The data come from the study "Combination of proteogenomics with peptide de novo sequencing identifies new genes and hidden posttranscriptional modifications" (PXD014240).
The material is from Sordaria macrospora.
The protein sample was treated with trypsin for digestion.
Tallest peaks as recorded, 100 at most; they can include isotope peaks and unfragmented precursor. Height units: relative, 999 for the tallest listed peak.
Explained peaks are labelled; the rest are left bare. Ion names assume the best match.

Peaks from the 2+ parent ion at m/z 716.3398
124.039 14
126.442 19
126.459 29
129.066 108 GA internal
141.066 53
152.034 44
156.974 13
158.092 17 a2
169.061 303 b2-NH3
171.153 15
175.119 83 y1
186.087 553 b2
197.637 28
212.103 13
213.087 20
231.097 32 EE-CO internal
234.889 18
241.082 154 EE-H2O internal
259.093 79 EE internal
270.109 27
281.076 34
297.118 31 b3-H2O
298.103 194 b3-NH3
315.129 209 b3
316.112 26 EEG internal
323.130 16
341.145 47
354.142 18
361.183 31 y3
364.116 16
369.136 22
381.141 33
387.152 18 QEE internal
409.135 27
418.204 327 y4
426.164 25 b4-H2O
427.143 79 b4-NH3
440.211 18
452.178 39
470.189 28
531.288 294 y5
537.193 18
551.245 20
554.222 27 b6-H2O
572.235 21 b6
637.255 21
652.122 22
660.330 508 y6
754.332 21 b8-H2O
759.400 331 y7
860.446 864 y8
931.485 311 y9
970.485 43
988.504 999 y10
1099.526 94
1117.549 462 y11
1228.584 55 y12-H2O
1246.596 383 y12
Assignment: GQEEGATVEIGGER
Assignment confidence: secure
PTMs: none; Chemical formula: C57H94N18O25; Monoisotopic mass: 1430.6638 Da; Mass error: +0.9 ppm; Share of listed intensity explained: 89%; Backbone bonds with an ion: 11 of 13; Organism: Sordaria macrospora; Measured neutral mass: 1430.665 Da; Cleavage: one end was not made by the enzyme